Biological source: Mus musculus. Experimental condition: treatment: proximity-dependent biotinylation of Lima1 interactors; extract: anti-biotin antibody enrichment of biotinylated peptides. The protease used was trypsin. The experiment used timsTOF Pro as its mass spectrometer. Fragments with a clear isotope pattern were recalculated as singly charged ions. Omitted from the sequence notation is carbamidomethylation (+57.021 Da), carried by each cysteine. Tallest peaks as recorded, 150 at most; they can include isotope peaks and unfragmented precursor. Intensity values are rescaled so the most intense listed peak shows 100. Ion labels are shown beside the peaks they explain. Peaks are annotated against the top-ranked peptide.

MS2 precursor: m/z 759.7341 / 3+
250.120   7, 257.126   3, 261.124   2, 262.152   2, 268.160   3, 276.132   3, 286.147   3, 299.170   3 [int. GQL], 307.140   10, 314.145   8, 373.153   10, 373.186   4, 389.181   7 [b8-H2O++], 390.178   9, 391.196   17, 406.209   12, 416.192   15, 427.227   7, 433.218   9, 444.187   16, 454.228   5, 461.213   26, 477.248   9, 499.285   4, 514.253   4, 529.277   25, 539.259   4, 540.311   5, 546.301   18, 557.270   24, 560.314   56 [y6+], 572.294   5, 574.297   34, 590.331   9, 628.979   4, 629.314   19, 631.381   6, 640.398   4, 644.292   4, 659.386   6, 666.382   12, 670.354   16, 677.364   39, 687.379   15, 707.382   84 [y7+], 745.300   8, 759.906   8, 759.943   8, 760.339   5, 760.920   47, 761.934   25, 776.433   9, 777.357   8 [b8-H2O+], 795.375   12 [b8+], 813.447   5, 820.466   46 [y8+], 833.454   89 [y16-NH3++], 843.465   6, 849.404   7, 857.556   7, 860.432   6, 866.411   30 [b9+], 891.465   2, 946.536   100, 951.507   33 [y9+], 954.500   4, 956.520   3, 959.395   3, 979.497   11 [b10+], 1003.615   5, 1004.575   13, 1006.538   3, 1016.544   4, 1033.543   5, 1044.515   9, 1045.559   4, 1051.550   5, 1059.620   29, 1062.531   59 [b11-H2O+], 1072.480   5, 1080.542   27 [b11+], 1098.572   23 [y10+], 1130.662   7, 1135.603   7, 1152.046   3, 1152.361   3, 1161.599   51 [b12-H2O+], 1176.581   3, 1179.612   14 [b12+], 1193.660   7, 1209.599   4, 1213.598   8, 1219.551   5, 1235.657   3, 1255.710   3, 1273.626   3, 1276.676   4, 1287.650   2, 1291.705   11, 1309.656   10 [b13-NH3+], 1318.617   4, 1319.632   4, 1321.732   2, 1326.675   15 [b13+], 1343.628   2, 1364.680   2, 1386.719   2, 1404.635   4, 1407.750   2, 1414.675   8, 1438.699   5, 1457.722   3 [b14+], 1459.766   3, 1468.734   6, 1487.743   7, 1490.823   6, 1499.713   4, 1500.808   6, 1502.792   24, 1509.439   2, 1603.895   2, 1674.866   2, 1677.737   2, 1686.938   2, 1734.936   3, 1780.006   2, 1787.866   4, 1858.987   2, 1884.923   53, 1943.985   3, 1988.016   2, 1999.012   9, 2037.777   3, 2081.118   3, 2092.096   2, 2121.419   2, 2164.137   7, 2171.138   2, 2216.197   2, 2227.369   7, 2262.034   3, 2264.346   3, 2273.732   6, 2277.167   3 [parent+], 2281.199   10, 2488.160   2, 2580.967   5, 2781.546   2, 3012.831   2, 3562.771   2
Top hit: NGHTGQLSAITVFMLFGGSLAR
Estimated probability: 90%
Elemental formula: C101H161N29O29S | Calculated mass: 2276.1736 Da | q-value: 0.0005 | Source protein: Mannose-P-dolichol utilization defect 1 protein (Mpdu1, Q9R0Q9) | Residues: 179-200 | Precursor neutral mass: 2276.180 Da | Order taken from the database: N1-S8, G17-R22